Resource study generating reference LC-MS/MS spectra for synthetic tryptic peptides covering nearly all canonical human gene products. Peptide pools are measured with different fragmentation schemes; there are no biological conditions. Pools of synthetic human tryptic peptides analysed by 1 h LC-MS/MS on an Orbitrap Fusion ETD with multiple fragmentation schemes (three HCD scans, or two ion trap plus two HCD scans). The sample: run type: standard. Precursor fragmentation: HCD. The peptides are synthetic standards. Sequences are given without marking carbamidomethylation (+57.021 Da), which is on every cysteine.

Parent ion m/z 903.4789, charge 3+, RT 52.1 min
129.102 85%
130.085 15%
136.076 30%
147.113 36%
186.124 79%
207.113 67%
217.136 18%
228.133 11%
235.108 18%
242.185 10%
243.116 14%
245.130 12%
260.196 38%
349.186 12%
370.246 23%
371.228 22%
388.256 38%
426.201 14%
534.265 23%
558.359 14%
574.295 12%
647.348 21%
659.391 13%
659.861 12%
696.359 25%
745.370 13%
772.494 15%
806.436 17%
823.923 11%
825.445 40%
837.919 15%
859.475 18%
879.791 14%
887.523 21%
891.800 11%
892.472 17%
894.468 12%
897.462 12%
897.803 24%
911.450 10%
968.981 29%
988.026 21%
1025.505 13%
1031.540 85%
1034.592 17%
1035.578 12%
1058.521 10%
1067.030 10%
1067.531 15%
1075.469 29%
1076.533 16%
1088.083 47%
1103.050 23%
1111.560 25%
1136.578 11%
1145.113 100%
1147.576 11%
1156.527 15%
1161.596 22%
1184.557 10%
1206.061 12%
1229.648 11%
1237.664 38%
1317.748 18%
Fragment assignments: 147.113 -> y1+ +K; 260.196 -> y2+ +L; 388.256 -> y3+ +Q; 558.359 -> y5+ +AV; 772.494 -> y7+ +LT; 887.523 -> y8+ +D; 1034.592 -> y9+ +F; 859.475 -> y14++; 988.026 -> y16++ +QE; 1031.540 -> y17++ +S; 1088.083 -> y18++ +L; 1145.113 -> y19++ +N; 806.436 -> y20+++ +K; 1237.664 -> y21++ +G; 825.445 -> y21+++; 235.108 -> b2+ +AY; 534.265 -> b5+ +GKN; 647.348 -> b6+ +L; 1147.576 -> b10+; 574.295 -> b10++; 696.359 -> b12++ +PF; 837.919 -> b14++ +PW; 911.450 -> b15++ +F; 968.981 -> b16++ +D; 1025.505 -> b17++ +L; 1111.560 -> b19++ +TA; 129.102 -> y1-H2O+; 130.085 -> y1-NH3+; 242.185 -> y2-H2O+; 370.246 -> y3-H2O+; 371.228 -> y3-NH3+; 1136.578 -> y19-NH3++; 1067.030 -> b18-H2O++; 1067.531 -> b18-NH3++; 1103.050 -> b19-NH3++; 207.113 -> a2+; 897.462 -> precursor-H2O+++; 897.803 -> precursor-NH3+++; 186.124 -> int(GK); 228.133 -> int(NL); 245.130 -> int(PF); 349.186 -> int(YGK); 136.076 -> Imm-Y
Peptide: AYGKNLSQERPFPWFDLTAVQLK [0.99]
PTMs: none
Elemental formula: C127H190N32O34
Theoretical neutral mass: 2707.4122 Da
Matched intensity: 80%
Backbone bonds with an ion: 18 of 22
Observed mass: 2707.415 Da
Order not shown by the fragments: A1-Y2, Q8-E9, P11-F12, P13-W14